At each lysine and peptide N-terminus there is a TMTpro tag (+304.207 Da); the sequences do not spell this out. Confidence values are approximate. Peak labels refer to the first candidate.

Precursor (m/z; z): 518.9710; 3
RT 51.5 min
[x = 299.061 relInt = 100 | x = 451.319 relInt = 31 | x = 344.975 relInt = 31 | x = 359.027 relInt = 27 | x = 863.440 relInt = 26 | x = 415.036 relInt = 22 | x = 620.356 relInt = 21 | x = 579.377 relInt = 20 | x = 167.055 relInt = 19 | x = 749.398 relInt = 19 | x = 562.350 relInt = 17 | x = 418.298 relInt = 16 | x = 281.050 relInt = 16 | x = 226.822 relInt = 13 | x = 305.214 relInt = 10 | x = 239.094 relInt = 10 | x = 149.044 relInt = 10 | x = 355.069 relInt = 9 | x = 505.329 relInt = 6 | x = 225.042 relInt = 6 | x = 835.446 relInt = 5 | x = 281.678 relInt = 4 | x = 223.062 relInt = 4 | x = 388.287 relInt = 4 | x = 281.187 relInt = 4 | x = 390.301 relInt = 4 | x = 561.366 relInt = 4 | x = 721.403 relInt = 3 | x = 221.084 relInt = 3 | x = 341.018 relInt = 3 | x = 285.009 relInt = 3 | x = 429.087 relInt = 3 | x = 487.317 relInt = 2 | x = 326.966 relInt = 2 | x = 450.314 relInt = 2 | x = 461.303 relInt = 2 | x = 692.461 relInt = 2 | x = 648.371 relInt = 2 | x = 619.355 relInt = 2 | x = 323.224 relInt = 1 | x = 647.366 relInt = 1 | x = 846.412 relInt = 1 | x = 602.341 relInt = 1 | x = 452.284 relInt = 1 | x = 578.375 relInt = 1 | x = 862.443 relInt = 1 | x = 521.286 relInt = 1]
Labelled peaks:
281.68 y2-NH3++
305.21 whole tag
390.30 a1
418.30 b1
451.32 y1
487.32 b2-H2O
505.33 b2
561.37 y2-H2O
562.35 y2-NH3
579.38 y2
602.34 b3-H2O
620.36 b3
692.46 y3
721.40 a4
749.40 b4
835.45 a5
846.41 b5-NH3
863.44 b5
ID: ISDENIQK
How sure: confident
Mods: only the fixed ones
Elemental formula: C55[13C]14H117N13[15N]4O22
Intensity explained: 39%
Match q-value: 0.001
From protein: Transport protein involved in the [Fe-S] cluster assembly (sufD, Q6MRA4)
Species: Bdellovibrio bacteriovorus
Residues whose order the peaks leave open: none

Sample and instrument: The sample was obtained from Bdellovibrio bacteriovorus HD100. Sample conditions: strain: HD100 and K-12 MG1655; material: cell pellet; genotype: wild type; medium: Ca/HEPES buffer. Cleavage enzyme: trypsin. These spectra were measured on Orbitrap Fusion Lumos.